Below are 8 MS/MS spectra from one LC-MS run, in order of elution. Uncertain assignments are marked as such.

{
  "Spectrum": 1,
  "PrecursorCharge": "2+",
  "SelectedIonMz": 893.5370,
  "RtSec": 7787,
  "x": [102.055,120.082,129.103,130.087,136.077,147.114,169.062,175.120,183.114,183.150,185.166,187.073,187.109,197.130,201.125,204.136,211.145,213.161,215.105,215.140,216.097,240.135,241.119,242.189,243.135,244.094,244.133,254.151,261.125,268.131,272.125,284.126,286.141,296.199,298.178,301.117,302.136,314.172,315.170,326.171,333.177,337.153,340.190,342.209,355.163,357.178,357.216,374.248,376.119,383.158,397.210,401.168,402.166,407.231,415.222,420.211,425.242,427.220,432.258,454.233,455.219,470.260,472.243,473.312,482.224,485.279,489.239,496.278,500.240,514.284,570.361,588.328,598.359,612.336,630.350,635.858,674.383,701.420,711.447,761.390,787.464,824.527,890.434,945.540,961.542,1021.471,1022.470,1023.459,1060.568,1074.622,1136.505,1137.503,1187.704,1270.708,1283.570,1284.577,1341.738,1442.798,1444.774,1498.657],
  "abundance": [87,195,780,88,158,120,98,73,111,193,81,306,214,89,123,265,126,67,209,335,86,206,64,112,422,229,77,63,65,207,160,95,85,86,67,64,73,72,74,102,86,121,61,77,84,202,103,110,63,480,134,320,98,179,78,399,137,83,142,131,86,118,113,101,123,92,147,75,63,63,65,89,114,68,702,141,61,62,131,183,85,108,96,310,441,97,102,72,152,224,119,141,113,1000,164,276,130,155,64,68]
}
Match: IKDQLILPYLDVNLK via the M+1 peak
Confidence: 90%
Modifications: none | Chemical formula: C84H141N19O23 | Explained intensity: 20% | Bonds covered: 11 of 14 | Neutral mass: 1785.059 Da (M+1 peak)
Peak identities: 147.11 y_1+, 374.25 y_3+, 473.31 y_4+, 588.33 y_5+, 701.42 y_6+, 961.54 y_8+, 1074.62 y_9+, 1187.70 y_10+, 242.19 b_2+, 357.22 b_3+, 485.28 b_4+, 598.36 b_5+, 711.45 b_6+, 824.53 b_7+, 129.10 y_1-H2O+, 130.09 y_1-NH3+, 340.19 b_3-NH3+, 570.36 a_5+, 136.08 immonium Y

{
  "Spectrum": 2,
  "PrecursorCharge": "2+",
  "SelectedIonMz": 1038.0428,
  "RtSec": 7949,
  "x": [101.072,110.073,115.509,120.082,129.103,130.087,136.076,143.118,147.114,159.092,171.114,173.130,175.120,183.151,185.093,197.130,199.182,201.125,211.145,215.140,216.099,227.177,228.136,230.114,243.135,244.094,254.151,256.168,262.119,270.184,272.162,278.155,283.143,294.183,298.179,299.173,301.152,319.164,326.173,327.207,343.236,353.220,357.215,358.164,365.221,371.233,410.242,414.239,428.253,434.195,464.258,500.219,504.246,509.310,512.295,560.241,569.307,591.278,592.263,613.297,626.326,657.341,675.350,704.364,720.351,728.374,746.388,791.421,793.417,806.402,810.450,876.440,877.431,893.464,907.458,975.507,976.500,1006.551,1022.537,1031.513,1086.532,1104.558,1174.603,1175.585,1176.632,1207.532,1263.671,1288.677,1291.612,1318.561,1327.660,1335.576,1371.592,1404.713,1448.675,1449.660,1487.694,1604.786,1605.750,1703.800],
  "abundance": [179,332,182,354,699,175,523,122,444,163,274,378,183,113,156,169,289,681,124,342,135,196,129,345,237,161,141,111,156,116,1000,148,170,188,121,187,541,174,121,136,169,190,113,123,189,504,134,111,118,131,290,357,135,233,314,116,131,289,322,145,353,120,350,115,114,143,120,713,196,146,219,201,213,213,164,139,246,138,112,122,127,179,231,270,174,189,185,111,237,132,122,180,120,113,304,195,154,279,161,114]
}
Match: TVAVVGVLQDDADPMVSVMK via the M+1 peak
Confidence: 98%
Modifications: none | Chemical formula: C89H152N22O30S2 | Explained intensity: 32% | Bonds covered: 10 of 19 | Neutral mass: 2074.071 Da (M+1 peak)
Peak identities: 147.11 y_1+, 278.16 y_2+, 464.26 y_4+, 791.42 y_7+, 1207.53 y_11+, 1448.68 y_13+, 1604.79 y_15+, 201.13 b_2+, 272.16 b_3+, 371.23 b_4+, 129.10 y_1-H2O+, 130.09 y_1-NH3+, 1318.56 y_12-NH3+, 254.15 b_3-H2O+, 353.22 b_4-H2O+, 509.31 b_6-H2O+, 173.13 a_2+, 343.24 a_4+, 256.17 internal VVG, 270.18 internal VAV, 327.21 internal AVVG, 101.07 immonium Q

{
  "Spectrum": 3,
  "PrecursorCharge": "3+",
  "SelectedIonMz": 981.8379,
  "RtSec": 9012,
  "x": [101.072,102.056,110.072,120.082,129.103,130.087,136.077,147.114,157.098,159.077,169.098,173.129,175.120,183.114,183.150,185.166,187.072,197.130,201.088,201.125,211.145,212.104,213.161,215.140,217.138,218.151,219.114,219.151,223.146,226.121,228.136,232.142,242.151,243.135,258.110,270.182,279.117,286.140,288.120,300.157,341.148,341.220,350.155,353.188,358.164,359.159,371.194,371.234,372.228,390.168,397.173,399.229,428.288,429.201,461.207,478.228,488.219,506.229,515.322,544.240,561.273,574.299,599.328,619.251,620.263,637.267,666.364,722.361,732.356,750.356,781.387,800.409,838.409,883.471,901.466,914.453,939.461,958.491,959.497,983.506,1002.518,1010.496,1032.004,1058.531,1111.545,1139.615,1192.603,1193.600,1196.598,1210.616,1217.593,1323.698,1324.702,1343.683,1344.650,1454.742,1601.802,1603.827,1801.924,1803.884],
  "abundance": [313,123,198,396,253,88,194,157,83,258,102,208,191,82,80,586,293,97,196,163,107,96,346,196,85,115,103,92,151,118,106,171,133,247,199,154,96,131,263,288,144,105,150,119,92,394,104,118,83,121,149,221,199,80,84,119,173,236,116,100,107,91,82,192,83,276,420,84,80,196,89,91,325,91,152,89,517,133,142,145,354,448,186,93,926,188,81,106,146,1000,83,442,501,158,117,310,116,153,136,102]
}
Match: LVGELEDASINPTFIFGHPQMMSPLAK via the M+1 peak
Confidence: 99%
Modifications: none | Chemical formula: C133H208N32O39S2 | Explained intensity: 28% | Bonds covered: 13 of 26 | Neutral mass: 2942.492 Da (M+1 peak)
Peak identities: 147.11 y_1+, 218.15 y_2+, 428.29 y_4+, 515.32 y_5+, 1002.52 y_9+, 1196.60 y_11+, 1603.83 y_14+, 1801.92 y_16+, 901.47 y_16++, 958.49 y_17++, 213.16 b_2+, 270.18 b_3+, 399.23 b_4+, 914.45 b_9+, 129.10 y_1-H2O+, 130.09 y_1-NH3+, 201.13 y_2-NH3+, 185.17 a_2+, 371.23 a_4+, 286.14 internal VGE, 300.16 internal GEL, 358.16 internal LED, 429.20 internal GELE, 101.07 immonium Q, 102.06 immonium E, 110.07 immonium H, 120.08 immonium F

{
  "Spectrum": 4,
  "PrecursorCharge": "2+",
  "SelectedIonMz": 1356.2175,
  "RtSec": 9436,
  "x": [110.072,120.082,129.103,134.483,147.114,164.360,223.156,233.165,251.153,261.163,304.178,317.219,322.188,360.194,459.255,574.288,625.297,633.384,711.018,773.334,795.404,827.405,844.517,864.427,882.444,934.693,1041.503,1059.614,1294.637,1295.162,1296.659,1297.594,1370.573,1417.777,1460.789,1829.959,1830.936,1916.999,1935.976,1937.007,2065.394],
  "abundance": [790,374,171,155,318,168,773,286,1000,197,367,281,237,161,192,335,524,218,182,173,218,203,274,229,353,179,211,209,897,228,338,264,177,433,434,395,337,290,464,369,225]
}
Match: HIASTN(deam)GLSPSVEPYVVDLVSEVAVK
Confidence: 90%
Modifications: deamidation on N6 | Chemical formula: C121H195N29O41 | Explained intensity: 61% | Bonds covered: 10 of 25 | Neutral mass: 2710.420 Da
Peak identities: 147.11 y_1+, 317.22 y_3+, 844.52 y_8+, 1417.78 y_13+, 1829.96 y_17+, 1917.00 y_18+, 251.15 b_2+, 322.19 b_3+, 625.30 b_6+, 795.40 b_8+, 882.44 b_9+, 1294.64 b_13+, 827.41 b_16++, 129.10 y_1-H2O+, 304.18 b_3-H2O+, 864.43 b_9-H2O+, 223.16 a_2+, 360.19 internal PYV, 574.29 internal PYVVD, 110.07 immonium H

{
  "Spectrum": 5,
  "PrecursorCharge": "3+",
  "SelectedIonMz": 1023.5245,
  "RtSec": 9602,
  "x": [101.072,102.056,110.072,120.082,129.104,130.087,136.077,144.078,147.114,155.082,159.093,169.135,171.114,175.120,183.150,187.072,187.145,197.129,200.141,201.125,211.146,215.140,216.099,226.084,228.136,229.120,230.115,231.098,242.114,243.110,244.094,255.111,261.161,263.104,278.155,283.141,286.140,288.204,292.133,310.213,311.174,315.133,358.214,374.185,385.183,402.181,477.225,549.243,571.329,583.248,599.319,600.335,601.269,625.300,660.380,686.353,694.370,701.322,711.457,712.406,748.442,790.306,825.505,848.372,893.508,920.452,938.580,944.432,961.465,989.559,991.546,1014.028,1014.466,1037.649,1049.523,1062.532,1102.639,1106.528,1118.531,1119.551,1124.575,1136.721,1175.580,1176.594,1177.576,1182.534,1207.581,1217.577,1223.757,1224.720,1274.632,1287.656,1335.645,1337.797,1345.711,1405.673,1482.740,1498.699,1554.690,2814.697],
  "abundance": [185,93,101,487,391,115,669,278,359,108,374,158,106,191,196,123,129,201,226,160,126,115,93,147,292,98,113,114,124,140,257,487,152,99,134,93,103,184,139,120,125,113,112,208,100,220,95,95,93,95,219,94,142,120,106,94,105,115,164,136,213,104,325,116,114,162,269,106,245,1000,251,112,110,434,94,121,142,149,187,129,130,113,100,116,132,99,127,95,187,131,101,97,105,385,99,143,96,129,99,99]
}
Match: VDDEKNFITLYNQAANEIPGSPIFIMK via the M+1 peak
Confidence: 75%
Other candidates: VDDEKNFITLYN(deam)QAANEIPGSPIFIMK - 10%
The 1 Da shift has two readings: isotope or deamidation.
Neutral mass: 3067.552 Da (M+1 peak)
Peak identities, assuming the first: 147.11 y_1+, 278.16 y_2+, 748.44 y_6+, 989.56 y_9+, 1102.64 y_10+, 1345.71 y_12+, 701.32 b_6+, 848.37 b_7+, 961.47 b_8+, 1175.58 b_10+, 129.10 y_1-H2O+, 130.09 y_1-NH3+, 944.43 b_8-NH3+, 242.11 internal PGS, 315.13 internal ANE, 358.21 internal PIF, 385.18 internal NQAA, 599.32 internal PGSPIF, 101.07 immonium Q, 102.06 immonium E, 120.08 immonium F, 136.08 immonium Y

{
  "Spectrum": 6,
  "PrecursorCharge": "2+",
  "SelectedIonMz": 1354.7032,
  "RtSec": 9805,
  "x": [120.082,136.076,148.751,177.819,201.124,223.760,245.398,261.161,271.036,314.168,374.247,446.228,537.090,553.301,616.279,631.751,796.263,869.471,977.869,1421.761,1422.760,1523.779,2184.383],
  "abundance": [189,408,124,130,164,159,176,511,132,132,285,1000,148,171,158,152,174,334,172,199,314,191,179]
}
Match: LFLFDYDGTLTPIVQDPAAAIPSDK via the M+1 peak
Confidence: 55%
Other candidates: LFLFDYDGTLTPIVQ(deam)DPAAAIPSDK - 5%
The 1 Da shift has two readings: isotope or deamidation.
Neutral mass: 2707.392 Da (M+1 peak)
Peak identities, assuming the first: 446.23 y_4+, 869.47 y_9+, 1421.76 y_14+, 261.16 b_2+, 374.25 b_3+, 553.30 internal PIVQD, 120.08 immonium F, 136.08 immonium Y, 1422.76 y_14+ M+1

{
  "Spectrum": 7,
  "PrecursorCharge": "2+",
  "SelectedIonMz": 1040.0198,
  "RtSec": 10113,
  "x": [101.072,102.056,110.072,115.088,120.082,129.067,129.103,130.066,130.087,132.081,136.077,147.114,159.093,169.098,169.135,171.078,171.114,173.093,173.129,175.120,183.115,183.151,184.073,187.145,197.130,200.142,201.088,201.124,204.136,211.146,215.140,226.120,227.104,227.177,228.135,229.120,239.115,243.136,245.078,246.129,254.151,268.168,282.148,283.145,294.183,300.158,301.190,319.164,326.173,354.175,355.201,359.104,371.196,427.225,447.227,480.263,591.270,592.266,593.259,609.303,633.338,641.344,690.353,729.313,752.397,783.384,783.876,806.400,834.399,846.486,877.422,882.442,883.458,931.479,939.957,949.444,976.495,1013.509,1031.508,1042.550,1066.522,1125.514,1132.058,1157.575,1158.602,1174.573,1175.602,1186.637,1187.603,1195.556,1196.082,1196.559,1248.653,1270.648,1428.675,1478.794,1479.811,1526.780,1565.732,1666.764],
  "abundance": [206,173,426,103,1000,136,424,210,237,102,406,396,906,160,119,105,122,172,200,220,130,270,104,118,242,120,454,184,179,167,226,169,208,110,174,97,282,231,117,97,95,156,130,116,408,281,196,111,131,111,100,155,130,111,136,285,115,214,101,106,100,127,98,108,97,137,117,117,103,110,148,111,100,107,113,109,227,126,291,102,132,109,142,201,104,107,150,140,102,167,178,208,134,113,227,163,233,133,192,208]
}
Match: EAVLTHTFNSEQLEWFK
Confidence: 99%
Modifications: none | Chemical formula: C96H139N23O29 | Explained intensity: 39% | Bonds covered: 11 of 16 | Neutral mass: 2078.025 Da
Peak identities: 147.11 y_1+, 294.18 y_2+, 480.26 y_3+, 609.30 y_4+, 1066.52 y_8+, 1428.68 y_11+, 1565.73 y_12+, 783.38 y_12++, 1666.76 y_13+, 201.09 b_2+, 300.16 b_3+, 752.40 b_7+, 1013.51 b_9+, 129.10 y_1-H2O+, 130.09 y_1-NH3+, 282.15 b_3-H2O+, 633.34 b_6-H2O+, 102.06 a_1+, 173.09 a_2+, 1031.51 parent-NH3++, 371.20 internal EQL, 101.07 immonium Q, 110.07 immonium H, 120.08 immonium F, 159.09 immonium W

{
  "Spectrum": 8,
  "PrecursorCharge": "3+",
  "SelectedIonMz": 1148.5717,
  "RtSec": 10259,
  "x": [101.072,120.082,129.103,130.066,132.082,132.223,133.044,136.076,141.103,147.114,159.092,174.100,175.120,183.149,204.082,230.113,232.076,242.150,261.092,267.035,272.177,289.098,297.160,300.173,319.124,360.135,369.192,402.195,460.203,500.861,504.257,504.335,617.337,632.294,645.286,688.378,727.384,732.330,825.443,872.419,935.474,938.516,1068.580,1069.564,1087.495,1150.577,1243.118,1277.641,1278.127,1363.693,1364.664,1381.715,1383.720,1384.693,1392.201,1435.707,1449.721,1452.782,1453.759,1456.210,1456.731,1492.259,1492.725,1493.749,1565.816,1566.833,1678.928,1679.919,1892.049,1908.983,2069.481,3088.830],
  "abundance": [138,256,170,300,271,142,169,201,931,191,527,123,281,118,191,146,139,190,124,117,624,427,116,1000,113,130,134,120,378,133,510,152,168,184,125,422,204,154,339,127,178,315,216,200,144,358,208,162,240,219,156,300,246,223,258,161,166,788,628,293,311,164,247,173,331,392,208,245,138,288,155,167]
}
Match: IWC(cam)AGAGTAADTEMVTQLIASNLELHALSQNR via the M+2 peak
Confidence: 70%
Other candidates: IWC(cam)AGAGTAADTEMVTQLIASN(deam)LELHALSQNR via the M+1 peak - 25%
The 1 Da shift has two readings: isotope or deamidation.
Neutral mass: 3442.693 Da (M+2 peak)
Peak identities, assuming the first: 175.12 y_1+, 504.26 y_4+, 617.34 y_5+, 688.38 y_6+, 825.44 y_7+, 938.52 y_8+, 1381.72 y_12+, 1452.78 y_13+, 1565.82 y_14+, 1678.93 y_15+, 1069.56 y_19++, 1277.64 y_23++, 1363.69 y_25++, 1392.20 y_26++, 1456.21 y_28++, 300.17 b_2+, 460.20 b_3+, 1435.71 y_13-NH3+, 272.18 a_2+, 204.08 internal C(cam)A-CO, 230.11 internal TQ, 232.08 internal C(cam)A, 242.15 internal QL, 261.09 internal EM, 289.10 internal C(cam)AG, 360.14 internal C(cam)AGA, 101.07 immonium Q, 133.04 immonium C(cam), 159.09 immonium W, 1679.92 y_15+ M+1

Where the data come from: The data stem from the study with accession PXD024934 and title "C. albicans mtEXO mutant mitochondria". This sample is of Candida albicans origin. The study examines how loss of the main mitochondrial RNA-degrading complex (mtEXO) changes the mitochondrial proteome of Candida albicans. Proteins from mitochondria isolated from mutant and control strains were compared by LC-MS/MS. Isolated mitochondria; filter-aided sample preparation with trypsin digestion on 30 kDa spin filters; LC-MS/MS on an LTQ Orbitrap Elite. Proteins were digested with trypsin. Measured on LTQ Orbitrap Elite (HCD).